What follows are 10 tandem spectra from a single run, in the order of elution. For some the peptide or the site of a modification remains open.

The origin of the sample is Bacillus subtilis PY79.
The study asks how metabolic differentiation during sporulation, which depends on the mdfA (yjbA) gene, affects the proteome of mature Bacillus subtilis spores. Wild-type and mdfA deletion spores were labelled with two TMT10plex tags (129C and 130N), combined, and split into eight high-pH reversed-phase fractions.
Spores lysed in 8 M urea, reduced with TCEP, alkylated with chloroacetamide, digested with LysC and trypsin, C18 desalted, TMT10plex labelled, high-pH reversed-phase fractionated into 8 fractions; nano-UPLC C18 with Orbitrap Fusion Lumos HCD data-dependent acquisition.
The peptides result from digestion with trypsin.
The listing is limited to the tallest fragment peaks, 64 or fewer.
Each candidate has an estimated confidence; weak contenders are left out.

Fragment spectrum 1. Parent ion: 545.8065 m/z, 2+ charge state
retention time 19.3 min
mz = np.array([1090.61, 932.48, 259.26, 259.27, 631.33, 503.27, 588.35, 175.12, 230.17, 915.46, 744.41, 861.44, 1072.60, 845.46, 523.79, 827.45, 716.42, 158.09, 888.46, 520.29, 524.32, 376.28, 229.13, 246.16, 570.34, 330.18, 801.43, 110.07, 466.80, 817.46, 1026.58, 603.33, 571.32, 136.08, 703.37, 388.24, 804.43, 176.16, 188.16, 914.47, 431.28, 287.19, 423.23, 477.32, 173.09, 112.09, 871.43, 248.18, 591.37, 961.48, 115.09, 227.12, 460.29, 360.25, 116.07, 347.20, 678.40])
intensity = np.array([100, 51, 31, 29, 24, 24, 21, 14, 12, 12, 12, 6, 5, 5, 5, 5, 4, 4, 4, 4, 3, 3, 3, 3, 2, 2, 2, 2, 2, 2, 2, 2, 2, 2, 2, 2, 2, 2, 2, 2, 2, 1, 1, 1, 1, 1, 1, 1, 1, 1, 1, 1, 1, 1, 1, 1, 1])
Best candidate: [TMT6plex]-GTDQLTAR
Match confidence: almost certain, 99%
Competing matches: nothing close
Theoretical neutral mass: 1089.5981 Da | Intensity explained: 58% | Backbone bonds with an ion: 7 of 7 | Neutral mass: 1089.598 Da | Peptide ends: one end was not made by the enzyme | Order not shown by the fragments: none
Matched peaks: 175.12: y1 +R, 246.16: y2 +A, 347.20: y3 +T, 460.29: y4 +L, 588.35: y5 +Q, 703.37: y6 +D, 804.43: y7 +T, 287.19: b1 +[TMT6plex]-G, 388.24: b2 +T, 503.27: b3 +D, 631.33: b4 +Q, 744.41: b5 +L, 845.46: b6 +T, 158.09: y1-17, 229.13: y2-17, 330.18: y3-17, 570.34: y5-18, 571.32: y5-17, 827.45: b6-18, 360.25: a2, 603.33: a4, 716.42: a5, 817.46: a6, 1090.61: precursor, 112.09: imm(R-17), 230.17: cleaved tag

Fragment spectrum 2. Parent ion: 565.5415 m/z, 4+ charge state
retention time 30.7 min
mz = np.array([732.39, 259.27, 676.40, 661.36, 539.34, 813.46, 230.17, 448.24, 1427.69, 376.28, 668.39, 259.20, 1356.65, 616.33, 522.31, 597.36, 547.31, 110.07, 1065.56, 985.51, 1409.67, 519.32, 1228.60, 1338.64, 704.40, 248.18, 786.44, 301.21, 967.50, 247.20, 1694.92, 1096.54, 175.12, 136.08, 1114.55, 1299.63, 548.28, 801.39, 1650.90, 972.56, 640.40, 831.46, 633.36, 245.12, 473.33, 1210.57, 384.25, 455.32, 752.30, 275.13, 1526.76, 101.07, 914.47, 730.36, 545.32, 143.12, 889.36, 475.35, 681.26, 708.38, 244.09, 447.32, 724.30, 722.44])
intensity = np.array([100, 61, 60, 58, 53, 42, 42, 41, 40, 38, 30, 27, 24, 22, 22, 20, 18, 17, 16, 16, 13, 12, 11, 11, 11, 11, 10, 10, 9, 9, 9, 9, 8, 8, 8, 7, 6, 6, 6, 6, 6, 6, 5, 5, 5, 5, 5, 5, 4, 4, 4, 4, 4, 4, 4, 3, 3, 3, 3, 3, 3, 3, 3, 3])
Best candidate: [TMT6plex]-AM[Oxidation]VNAVAGANEGDHHYK[TMT6plex] selected as M+1
Match confidence: almost certain, 99%
Competing matches: nothing close
Theoretical neutral mass: 2257.1315 Da | Intensity explained: 72% | Backbone bonds with an ion: 15 of 16 | Neutral mass: 2258.137 Da (M+1 peak) | Order not shown by the fragments: G12-D13
Matched peaks: 376.28: y1 +K[TMT6plex], 539.34: y2 +Y, 676.40: y3 +H, 813.46: y4 +H, 985.51: y6 +GD, 1114.55: y7 +E, 1228.60: y8 +N, 1299.63: y9 +A, 1356.65: y10 +G, 1427.69: y11 +A, 1526.76: y12 +V, 301.21: b1 +[TMT6plex]-A, 448.24: b2 +M[Oxidation], 547.31: b3 +V, 661.36: b4 +N, 732.39: b5 +A, 831.46: b6 +V, 967.50: y6-18, 1096.54: y7-18, 1210.57: y8-18, 1338.64: y10-18, 1409.67: y11-18, 384.25: b2-64, 597.36: b4-64, 668.39: b5-64, 519.32: a3, 633.36: a4, 704.40: a5, 244.09: NE internal, 275.13: HH internal, 110.07: imm(H), 136.08: imm(Y), 230.17: cleaved tag

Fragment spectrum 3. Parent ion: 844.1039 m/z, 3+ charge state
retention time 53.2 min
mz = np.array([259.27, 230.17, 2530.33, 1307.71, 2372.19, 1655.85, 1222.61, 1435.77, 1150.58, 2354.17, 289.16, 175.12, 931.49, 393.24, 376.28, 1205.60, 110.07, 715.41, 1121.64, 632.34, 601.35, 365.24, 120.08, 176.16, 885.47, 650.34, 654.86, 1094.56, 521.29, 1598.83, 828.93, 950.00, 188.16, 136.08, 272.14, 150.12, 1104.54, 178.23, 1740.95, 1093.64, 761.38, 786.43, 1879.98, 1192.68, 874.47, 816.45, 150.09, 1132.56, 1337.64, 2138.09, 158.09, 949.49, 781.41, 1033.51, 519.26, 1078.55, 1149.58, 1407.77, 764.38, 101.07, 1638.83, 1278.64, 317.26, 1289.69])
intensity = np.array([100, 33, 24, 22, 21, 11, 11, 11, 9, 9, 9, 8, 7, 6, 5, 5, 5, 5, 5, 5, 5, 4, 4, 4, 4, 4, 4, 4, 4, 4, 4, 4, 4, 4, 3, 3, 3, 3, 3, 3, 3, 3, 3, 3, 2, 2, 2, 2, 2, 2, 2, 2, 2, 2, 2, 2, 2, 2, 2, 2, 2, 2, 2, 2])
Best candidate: [TMT6plex]-YQENK[TMT6plex]ADQYGIELTENR selected as M+1
Match confidence: almost certain, 99%
Competing matches: nothing close
Theoretical neutral mass: 2528.2913 Da | Intensity explained: 43% | Backbone bonds with an ion: 15 of 16 | Neutral mass: 2529.290 Da (M+1 peak) | Order not shown by the fragments: T14-E15
Matched peaks: 175.12: y1 +R, 289.16: y2 +N, 519.26: y4 +TE, 632.34: y5 +L, 761.38: y6 +E, 874.47: y7 +I, 931.49: y8 +G, 1094.56: y9 +Y, 1222.61: y10 +Q, 1337.64: y11 +D, 1879.98: y14 +NK[TMT6plex]A, 393.24: b1 +[TMT6plex]-Y, 521.29: b2 +Q, 650.34: b3 +E, 764.38: b4 +N, 1121.64: b5 +K[TMT6plex], 1192.68: b6 +A, 1307.71: b7 +D, 1435.77: b8 +Q, 1598.83: b9 +Y, 1655.85: b10 +G, 949.49: b12^2 +IE, 158.09: y1-17, 272.14: y2-17, 1289.69: b7-18, 1638.83: b10-17, 365.24: a1, 1093.64: a5, 1407.77: a8, 101.07: imm(Q), 136.08: imm(Y), 230.17: cleaved tag, 950.00: b12^2 iso1

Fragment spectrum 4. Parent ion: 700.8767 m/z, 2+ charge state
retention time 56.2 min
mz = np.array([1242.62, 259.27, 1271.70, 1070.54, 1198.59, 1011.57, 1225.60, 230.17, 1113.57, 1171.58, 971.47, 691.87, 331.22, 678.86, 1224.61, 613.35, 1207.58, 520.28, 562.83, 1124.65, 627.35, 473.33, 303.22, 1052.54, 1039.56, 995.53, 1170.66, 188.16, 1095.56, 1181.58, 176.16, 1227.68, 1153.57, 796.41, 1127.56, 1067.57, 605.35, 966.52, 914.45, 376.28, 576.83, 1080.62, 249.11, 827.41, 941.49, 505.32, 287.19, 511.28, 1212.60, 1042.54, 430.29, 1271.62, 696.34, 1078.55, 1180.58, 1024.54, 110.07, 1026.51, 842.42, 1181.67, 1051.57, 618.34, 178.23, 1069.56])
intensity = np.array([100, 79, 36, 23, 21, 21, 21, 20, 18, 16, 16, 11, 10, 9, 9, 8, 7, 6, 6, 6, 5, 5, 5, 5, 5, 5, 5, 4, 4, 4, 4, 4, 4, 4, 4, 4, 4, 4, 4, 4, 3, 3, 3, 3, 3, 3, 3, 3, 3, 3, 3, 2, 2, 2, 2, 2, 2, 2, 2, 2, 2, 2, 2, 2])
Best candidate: unknown
Neutral mass: 1399.739 Da

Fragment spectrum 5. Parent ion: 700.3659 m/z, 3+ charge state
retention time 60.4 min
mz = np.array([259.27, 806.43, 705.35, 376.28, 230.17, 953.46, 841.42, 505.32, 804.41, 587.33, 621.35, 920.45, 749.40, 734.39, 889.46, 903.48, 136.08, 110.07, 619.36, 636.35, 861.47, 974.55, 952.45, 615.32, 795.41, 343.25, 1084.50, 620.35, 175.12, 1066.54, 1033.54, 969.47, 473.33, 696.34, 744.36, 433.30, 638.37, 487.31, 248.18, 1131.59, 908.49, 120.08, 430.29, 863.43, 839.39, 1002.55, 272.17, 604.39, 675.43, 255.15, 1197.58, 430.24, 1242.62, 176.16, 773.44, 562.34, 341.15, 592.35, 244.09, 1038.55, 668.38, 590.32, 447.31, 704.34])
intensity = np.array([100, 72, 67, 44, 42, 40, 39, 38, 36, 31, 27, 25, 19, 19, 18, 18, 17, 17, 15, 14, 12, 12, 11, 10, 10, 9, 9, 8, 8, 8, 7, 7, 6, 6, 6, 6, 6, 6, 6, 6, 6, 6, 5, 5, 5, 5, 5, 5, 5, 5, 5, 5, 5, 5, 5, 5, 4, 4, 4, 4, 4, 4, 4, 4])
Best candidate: [TMT6plex]-LYN[Deamidated]QGM[Oxidation]ILGEN[Deamidated]NEK[TMT6plex]
Match confidence: more likely than not, 70%
Competing matches: [TMT6plex]-LYN[Deamidated]QGM[Oxidation]ILGENN[Deamidated]EK[TMT6plex] (less likely, 25%)
Neutral mass: 2098.076 Da
Matched peaks, taking the likeliest candidate: 376.28: y1 +K[TMT6plex], 505.32: y2 +E, 619.36: y3 +N, 734.39: y4 +N[Deamidated], 863.43: y5 +E, 920.45: y6 +G, 1033.54: y7 +L, 343.25: b1 +[TMT6plex]-L, 621.35: b3 +YN[Deamidated], 749.40: b4 +Q, 806.43: b5 +G, 953.46: b6 +M[Oxidation], 1066.54: b7 +I, 487.31: y2-18, 889.46: b6-64, 1002.55: b7-64, 1038.55: a7, 136.08: imm(Y), 230.17: cleaved tag

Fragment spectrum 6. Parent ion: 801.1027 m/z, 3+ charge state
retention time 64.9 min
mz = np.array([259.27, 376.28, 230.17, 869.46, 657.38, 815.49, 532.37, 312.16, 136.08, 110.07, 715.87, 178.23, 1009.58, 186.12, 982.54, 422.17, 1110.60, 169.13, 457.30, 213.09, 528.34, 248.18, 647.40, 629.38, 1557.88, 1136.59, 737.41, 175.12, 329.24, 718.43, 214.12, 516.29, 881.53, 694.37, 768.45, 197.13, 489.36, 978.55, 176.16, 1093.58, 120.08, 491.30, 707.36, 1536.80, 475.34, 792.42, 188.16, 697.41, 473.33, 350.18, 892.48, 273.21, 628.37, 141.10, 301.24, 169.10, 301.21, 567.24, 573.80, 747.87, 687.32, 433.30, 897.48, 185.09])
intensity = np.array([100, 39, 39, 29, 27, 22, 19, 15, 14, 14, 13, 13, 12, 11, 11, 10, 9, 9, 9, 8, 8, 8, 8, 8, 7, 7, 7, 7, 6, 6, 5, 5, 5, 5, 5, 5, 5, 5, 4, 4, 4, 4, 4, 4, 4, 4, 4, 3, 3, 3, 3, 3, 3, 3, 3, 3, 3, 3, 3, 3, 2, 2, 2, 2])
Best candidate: [TMT6plex]-VQAEPDLQPVDYPADGVK[TMT6plex] selected as M+2
Match confidence: almost certain, 99%
Competing matches: nothing close
Theoretical neutral mass: 2398.2786 Da | Intensity explained: 47% | Backbone bonds with an ion: 15 of 17 | Neutral mass: 2400.286 Da (M+2 peak) | Order not shown by the fragments: P5-D6, P9-V10
Matched peaks: 376.28: y1 +K[TMT6plex], 475.34: y2 +V, 532.37: y3 +G, 647.40: y4 +D, 718.43: y5 +A, 815.49: y6 +P, 978.55: y7 +Y, 1093.58: y8 +D, 329.24: b1 +[TMT6plex]-V, 457.30: b2 +Q, 528.34: b3 +A, 657.38: b4 +E, 869.46: b6 +PD, 982.54: b7 +L, 1110.60: b8 +Q, 629.38: y4-18, 737.41: b5-17, 301.24: a1, 312.16: PVD internal, 136.08: imm(Y), 230.17: cleaved tag

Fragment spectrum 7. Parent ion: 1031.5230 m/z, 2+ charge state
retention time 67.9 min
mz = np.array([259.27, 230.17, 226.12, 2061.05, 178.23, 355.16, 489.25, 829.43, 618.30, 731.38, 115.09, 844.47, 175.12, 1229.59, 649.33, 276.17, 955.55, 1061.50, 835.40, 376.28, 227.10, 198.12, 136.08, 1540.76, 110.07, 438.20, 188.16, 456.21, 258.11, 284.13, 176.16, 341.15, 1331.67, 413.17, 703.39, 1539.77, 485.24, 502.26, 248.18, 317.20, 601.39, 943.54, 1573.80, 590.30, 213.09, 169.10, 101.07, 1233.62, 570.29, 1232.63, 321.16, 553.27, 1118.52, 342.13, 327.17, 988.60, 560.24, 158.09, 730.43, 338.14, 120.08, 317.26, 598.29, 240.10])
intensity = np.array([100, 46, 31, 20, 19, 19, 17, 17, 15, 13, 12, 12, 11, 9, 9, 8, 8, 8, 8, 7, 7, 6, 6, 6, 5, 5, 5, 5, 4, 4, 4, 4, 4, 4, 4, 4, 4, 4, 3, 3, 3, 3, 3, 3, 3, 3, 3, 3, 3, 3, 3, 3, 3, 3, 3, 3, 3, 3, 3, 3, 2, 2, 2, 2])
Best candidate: [TMT6plex]-SGDELIVSSDLYGGTYR selected as M+1
Match confidence: almost certain, 99%
Competing matches: nothing close
Theoretical neutral mass: 2060.0265 Da | Intensity explained: 34% | Backbone bonds with an ion: 8 of 16 | Neutral mass: 2061.031 Da (M+1 peak) | Order not shown by the fragments: G2-D3, S8-D10, L11-Y16
Matched peaks: 175.12: y1 +R, 829.43: y7, 1118.52: y10 +SSD, 317.20: b1 +[TMT6plex]-S, 489.25: b3 +GD, 618.30: b4 +E, 731.38: b5 +L, 844.47: b6 +I, 943.54: b7 +V, 1232.63: b10 +SSD, 158.09: y1-17, 321.16: y2-17, 590.30: a4, 703.39: a5, 2061.05: precursor, 136.08: imm(Y), 230.17: cleaved tag, 1233.62: b10 iso1

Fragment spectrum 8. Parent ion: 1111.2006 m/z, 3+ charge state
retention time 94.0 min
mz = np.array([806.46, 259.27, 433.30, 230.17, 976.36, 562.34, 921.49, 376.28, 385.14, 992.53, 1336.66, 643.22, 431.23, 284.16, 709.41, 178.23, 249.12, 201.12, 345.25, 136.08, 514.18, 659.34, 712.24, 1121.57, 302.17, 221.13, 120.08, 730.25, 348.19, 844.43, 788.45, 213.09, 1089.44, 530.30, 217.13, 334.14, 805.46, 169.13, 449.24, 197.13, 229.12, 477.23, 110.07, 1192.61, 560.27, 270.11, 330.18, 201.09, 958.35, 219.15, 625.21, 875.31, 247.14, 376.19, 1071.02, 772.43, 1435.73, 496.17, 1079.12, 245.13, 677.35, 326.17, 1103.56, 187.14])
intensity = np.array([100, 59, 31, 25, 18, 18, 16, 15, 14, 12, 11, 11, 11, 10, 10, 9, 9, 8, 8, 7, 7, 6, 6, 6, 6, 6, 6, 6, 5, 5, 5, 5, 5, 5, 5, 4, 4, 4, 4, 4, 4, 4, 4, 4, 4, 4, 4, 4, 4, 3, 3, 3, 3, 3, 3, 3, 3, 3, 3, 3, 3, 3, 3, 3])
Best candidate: TVTFVELPDGDEESYTIVGSAEADPFEGK[TMT6plex]
Match confidence: almost certain, 99%
Competing matches: nothing close
Theoretical neutral mass: 3330.5870 Da | Intensity explained: 73% | Backbone bonds with an ion: 15 of 28 | Neutral mass: 3330.580 Da | Order not shown by the fragments: T1-V2, V5-E6, L7-I17, G19-S20
Matched peaks: 376.28: y1 +K[TMT6plex], 433.30: y2 +G, 562.34: y3 +E, 709.41: y4 +F, 806.46: y5 +P, 921.49: y6 +D, 992.53: y7 +A, 1121.57: y8 +E, 1192.61: y9 +A, 1336.66: y11 +GS, 1435.73: y12 +V, 201.12: b2 +TV, 302.17: b3 +T, 449.24: b4 +F, 677.35: b6 +VE, 788.45: y5-18, 1103.56: y8-18, 1071.02: y18-17^2, 284.16: b3-18, 431.23: b4-18, 530.30: b5-18, 659.34: b6-18, 772.43: b7-18, 201.09: AE internal, 213.09: PD internal, 217.13: PF-28 internal, 219.15: FV-28 internal, 221.13: TF-28 internal, 229.12: VE internal, 245.13: PF internal, 247.14: FV internal, 249.12: TF internal, 270.11: PDG internal, 326.17: LPD internal, 330.18: VTF-18 internal, 334.14: FEG internal, 348.19: VTF internal, 376.19: FVE internal, 385.14: PDGD internal, 477.23: TFVE internal, 514.18: PDGDE internal, 643.22: PDGDEE internal, 120.08: imm(F), 136.08: imm(Y), 230.17: cleaved tag

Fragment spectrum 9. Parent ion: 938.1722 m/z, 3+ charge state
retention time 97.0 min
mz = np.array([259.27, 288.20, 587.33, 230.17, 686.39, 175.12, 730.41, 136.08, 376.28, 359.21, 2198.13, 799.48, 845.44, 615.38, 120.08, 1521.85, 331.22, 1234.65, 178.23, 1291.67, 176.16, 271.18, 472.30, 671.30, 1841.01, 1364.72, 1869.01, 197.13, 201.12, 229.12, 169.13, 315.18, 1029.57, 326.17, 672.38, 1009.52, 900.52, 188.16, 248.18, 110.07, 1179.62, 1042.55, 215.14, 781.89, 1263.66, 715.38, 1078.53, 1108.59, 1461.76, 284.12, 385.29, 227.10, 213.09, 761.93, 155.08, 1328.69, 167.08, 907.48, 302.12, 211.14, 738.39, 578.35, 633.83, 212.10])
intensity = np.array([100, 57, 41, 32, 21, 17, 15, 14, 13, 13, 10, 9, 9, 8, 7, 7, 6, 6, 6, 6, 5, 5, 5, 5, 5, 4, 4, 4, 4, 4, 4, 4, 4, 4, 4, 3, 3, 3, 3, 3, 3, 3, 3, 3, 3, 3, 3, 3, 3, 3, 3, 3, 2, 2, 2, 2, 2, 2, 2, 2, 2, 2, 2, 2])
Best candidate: [TMT6plex]-ELDVITEFDGYK[TMT6plex]VN[Deamidated]DIVDLR
Match confidence: almost certain, 99%
Competing matches: nothing close
Theoretical neutral mass: 2811.4948 Da | Intensity explained: 58% | Backbone bonds with an ion: 14 of 19 | Neutral mass: 2811.495 Da | Order not shown by the fragments: F8-D9, G10-K12, I16-D18
Matched peaks: 175.12: y1 +R, 288.20: y2 +L, 615.38: y5 +IVD, 730.41: y6 +D, 845.44: y7 +N[Deamidated], 1521.85: y11, 359.21: b1 +[TMT6plex]-E, 472.30: b2 +L, 587.33: b3 +D, 686.39: b4 +V, 799.48: b5 +I, 900.52: b6 +T, 1029.57: b7 +E, 1291.67: b9 +FD, 1869.01: b12 +GYK[TMT6plex], 2198.13: b15 +VN[Deamidated]D, 271.18: y2-17, 331.22: a1, 1841.01: a12, 197.13: IT-18 internal, 201.12: LD-28 internal, 215.14: IT internal, 229.12: LD internal, 578.35: GYK[TMT6plex] internal, 120.08: imm(F), 136.08: imm(Y), 230.17: cleaved tag

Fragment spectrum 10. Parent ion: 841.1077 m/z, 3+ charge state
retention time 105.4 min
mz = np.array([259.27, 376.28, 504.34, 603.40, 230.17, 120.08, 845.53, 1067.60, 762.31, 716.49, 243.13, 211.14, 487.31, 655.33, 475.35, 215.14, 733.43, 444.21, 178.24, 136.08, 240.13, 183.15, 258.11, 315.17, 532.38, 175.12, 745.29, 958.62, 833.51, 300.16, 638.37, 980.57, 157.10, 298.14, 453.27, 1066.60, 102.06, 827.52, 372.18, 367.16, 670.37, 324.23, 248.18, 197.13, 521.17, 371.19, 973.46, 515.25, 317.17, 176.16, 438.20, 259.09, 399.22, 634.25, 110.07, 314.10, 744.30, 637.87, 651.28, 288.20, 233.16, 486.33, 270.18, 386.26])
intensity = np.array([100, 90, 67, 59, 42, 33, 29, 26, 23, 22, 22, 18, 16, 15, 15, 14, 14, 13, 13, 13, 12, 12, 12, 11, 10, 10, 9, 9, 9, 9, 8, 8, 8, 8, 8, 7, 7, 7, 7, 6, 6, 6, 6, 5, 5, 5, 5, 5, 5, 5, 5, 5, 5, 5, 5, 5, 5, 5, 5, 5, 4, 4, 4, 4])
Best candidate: M[Oxidation]SNDGLQPLIESDFIEIVQK[TMT6plex]
Match confidence: highly likely, 90%
Competing matches: nothing close
Theoretical neutral mass: 2520.2984 Da | Intensity explained: 56% | Backbone bonds with an ion: 9 of 19 | Neutral mass: 2520.301 Da | Order not shown by the fragments: M1-G5, P8-F14
Matched peaks: 376.28: y1 +K[TMT6plex], 504.34: y2 +Q, 603.40: y3 +V, 716.49: y4 +I, 845.53: y5 +E, 958.62: y6 +I, 521.17: b5, 634.25: b6 +L, 762.31: b7 +Q, 486.33: y2-18, 487.31: y2-17, 827.52: y5-18, 744.30: b7-18, 745.29: b7-17, 183.15: PL-28 internal, 211.14: PL internal, 215.14: IE-28 internal, 243.13: IE internal, 324.23: PLI internal, 453.27: PLIE internal, 655.33: PLIESD internal, 102.06: imm(E), 120.08: imm(F), 230.17: cleaved tag